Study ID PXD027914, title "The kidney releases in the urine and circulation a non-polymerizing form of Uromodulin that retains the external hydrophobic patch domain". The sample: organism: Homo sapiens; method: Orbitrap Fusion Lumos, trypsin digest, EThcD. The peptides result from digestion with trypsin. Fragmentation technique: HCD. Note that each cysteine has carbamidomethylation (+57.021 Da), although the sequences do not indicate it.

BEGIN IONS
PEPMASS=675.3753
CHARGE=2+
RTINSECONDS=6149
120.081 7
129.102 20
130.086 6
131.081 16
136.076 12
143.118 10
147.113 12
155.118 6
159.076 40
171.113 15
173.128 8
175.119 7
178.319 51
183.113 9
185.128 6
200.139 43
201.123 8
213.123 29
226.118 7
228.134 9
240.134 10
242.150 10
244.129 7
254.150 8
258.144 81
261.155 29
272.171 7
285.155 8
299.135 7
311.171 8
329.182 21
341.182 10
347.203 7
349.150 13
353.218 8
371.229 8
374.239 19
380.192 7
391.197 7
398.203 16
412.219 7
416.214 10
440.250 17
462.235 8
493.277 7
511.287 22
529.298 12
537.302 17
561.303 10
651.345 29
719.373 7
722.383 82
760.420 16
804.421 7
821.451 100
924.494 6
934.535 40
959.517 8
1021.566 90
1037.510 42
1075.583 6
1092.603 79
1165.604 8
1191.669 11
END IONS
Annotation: 129.102: y1-H2O, 130.086: y1-NH3, 131.081: a2, 136.076: imm. Y, 143.118: internal AV-CO, 147.113: y1, 159.076: b2, 171.113: internal AV, 173.128: internal SL-CO, 183.113: internal SL-H2O, 200.139: internal LN-CO, 201.123: internal SL, 228.134: internal LN, 240.134: b3-H2O, 242.150: internal AVA, 244.129: y2-NH3, 258.144: b3, 261.155: y2, 285.155: internal VAN, 311.171: b4-H2O, 329.182: b4, 349.150: internal ANY, 371.229: internal VASL, 374.239: y3, 391.197: internal NYL, 398.203: b5-H2O, 416.214: b5, 462.235: internal ANYL, 511.287: y9²⁺, 529.298: b6, 537.302: y4, 651.345: y5, 722.383: y6, 804.421: y7-NH3, 821.451: y7, 934.535: y8, 1021.566: y9, 1075.583: y10-NH3, 1092.603: y10, 1191.669: y11
Hits:
1) SAVASLVANYLNK | secure
Mods: none
Formula: C60H100N16O19
Calculated mass: 1348.7351 Da
Precursor mass error: +0.7 ppm
Explained intensity: 76%
Cleavages seen: 11 of 12
Precursor neutral mass: 1348.736 Da